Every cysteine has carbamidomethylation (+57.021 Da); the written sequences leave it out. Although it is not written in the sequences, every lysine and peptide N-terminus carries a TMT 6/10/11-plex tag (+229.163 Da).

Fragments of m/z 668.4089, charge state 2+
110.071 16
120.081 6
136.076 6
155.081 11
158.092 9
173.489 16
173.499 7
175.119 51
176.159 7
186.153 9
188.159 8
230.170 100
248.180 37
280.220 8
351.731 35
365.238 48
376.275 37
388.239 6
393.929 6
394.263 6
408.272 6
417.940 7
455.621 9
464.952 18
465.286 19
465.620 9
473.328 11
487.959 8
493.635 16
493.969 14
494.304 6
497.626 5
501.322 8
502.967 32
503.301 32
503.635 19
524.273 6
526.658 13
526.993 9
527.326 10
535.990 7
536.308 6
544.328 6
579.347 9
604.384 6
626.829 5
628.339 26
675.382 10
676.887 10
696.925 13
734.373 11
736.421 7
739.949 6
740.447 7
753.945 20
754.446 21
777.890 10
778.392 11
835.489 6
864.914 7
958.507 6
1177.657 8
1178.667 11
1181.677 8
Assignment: TGIVSLCK (90%)
Modified residues: only the fixed ones
Monoisotopic mass: 1334.7998 Da
Precursor error: +2.6 ppm
Explained intensity: 23%
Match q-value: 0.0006
Measured neutral mass: 1334.803 Da
Interpreted peaks:
110.071 16 unknown
120.081 6 unknown
136.076 6 unknown
155.081 11 unknown
158.092 9 unknown
173.489 16 unknown
173.499 7 unknown
175.119 51 unknown
176.159 7 unknown
186.153 9 unknown
188.159 8 unknown
230.170 100 intact tag
248.180 37 unknown
280.220 8 unknown
351.731 35 unknown
365.238 48 unknown
376.275 37 y1
388.239 6 b2
393.929 6 unknown
394.263 6 unknown
408.272 6 unknown
417.940 7 unknown
455.621 9 unknown
464.952 18 unknown
465.286 19 unknown
465.620 9 unknown
473.328 11 a3
487.959 8 unknown
493.635 16 unknown
493.969 14 unknown
494.304 6 unknown
497.626 5 unknown
501.322 8 b3
502.967 32 unknown
503.301 32 y7++
503.635 19 unknown
524.273 6 unknown
526.658 13 unknown
526.993 9 unknown
527.326 10 unknown
535.990 7 unknown
536.308 6 y2
544.328 6 unknown
579.347 9 unknown
604.384 6 unknown
626.829 5 unknown
628.339 26 unknown
675.382 10 unknown
676.887 10 unknown
696.925 13 unknown
734.373 11 unknown
736.421 7 y4
739.949 6 unknown
740.447 7 unknown
753.945 20 unknown
754.446 21 unknown
777.890 10 unknown
778.392 11 unknown
835.489 6 y5
864.914 7 unknown
958.507 6 unknown
1177.657 8 unknown
1178.667 11 unknown
1181.677 8 unknown

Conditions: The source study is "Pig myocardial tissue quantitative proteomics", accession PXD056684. The sample is from Sus scrofa domesticus. Conditions of this sample: strain: Large White; material: myocardial tissue. Cleavage enzyme: trypsin. MS2 spectra: HCD, acquired on Orbitrap Fusion.